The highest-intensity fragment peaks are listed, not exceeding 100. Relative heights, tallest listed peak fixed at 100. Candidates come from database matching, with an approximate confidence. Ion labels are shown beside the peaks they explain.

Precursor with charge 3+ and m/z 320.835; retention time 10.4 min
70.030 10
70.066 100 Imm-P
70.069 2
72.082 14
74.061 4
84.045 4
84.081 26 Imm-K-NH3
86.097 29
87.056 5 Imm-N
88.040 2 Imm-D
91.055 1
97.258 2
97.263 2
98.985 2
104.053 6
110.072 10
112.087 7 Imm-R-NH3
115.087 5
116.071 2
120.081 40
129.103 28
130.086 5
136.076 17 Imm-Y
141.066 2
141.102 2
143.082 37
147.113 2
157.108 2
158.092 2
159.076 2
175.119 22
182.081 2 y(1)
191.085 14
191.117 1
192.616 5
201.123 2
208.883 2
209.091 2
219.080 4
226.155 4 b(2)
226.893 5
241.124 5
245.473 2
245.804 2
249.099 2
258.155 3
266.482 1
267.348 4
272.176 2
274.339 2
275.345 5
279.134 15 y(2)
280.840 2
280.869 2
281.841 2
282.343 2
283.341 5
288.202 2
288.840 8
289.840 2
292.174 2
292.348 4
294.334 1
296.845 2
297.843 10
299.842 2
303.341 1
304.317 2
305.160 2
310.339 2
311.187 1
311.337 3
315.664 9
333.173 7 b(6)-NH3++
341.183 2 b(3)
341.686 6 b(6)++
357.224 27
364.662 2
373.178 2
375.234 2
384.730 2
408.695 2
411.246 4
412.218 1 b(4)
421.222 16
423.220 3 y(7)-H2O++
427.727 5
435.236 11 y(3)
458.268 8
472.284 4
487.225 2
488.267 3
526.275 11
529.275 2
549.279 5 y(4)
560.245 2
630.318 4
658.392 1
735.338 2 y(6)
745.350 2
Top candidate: PKDANRPY, probability 0.75 or something unlisted, probability 0.25
Neutral mass: 959.483 Da

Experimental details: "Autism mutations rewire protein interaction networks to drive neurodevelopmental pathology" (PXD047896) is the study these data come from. This sample is of Homo sapiens origin. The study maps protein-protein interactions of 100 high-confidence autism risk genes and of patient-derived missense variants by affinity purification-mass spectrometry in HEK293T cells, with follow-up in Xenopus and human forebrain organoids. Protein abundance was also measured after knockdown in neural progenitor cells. The sample was digested using trypsin. Acquired with HCD fragmentation.